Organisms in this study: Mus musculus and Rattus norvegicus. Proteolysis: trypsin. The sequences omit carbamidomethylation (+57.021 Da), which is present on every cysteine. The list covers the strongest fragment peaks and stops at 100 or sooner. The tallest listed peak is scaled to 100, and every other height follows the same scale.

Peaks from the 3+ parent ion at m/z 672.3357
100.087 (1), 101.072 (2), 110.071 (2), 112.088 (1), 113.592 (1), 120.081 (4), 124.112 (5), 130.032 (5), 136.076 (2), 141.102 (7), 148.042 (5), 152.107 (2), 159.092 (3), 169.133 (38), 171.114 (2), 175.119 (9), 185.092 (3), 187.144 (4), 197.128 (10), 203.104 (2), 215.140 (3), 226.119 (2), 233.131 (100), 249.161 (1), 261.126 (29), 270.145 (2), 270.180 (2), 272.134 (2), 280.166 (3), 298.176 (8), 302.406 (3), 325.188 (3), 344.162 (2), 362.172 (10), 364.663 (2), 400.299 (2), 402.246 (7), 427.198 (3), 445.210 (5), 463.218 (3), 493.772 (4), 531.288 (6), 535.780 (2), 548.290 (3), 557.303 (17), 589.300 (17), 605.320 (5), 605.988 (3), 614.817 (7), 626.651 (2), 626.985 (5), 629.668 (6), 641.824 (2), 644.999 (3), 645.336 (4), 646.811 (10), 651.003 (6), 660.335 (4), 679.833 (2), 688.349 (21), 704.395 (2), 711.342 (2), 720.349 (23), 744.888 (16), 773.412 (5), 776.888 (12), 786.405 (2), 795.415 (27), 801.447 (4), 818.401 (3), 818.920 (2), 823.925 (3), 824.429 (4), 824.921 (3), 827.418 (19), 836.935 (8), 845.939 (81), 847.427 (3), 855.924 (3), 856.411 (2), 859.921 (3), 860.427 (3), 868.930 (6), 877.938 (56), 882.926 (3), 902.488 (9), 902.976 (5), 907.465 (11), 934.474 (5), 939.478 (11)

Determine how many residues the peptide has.
16 residues in total.

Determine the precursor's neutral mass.
Multiplying (m/z − 1.00728) by 3 gives a neutral mass of 2013.985 Da.

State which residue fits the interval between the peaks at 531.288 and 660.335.
The two peaks differ by 129.047; this matches glutamate (E), residue mass 129.043.

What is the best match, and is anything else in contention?
M[+15.9949]ITTLFDTM[+15.9949]RIEELNR (99%)

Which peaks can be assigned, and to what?
a2 233.131; y14-CH4SO++ 845.939; y14++ 877.938; b2 261.126; y13-CH4SO++ 795.415; y11++ 720.349; y11-CH4SO++ 688.349; y13++ 827.418; y9++ 589.300; y9-CH4SO++ 557.303; y12-CH4SO++ 744.888; y12++ 776.888; b3 362.172; b2-CH4SO 197.128; y10++ 646.811; y1 175.119; y15-CH4SO++ 902.488; b3-CH4SO 298.176; y3 402.246; y10-CH4SO++ 614.817; precursor-CH4SO+++ 651.003; y14-H2O++ 868.930; y4 531.288; y15++ 934.474; y6 773.412; b4-H2O 445.210; y15-CH4SO++ M+1 902.976; int(IT-CO) 187.144; imm. F 120.081; y5 660.335; y13-H2O++ 818.401; int(IT) 215.140; b4 463.218; int(TT-H2O) 185.092; y11-H2O++ 711.342; int(TT) 203.104; y2-NH3 272.134; b3-H2O 344.162; imm. R-NH3 112.088

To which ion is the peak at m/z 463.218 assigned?
That's b4 at m/z 463.218, in other words the first 4 residues (MITT), charge 1+.

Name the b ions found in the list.
b2, b3 and b4.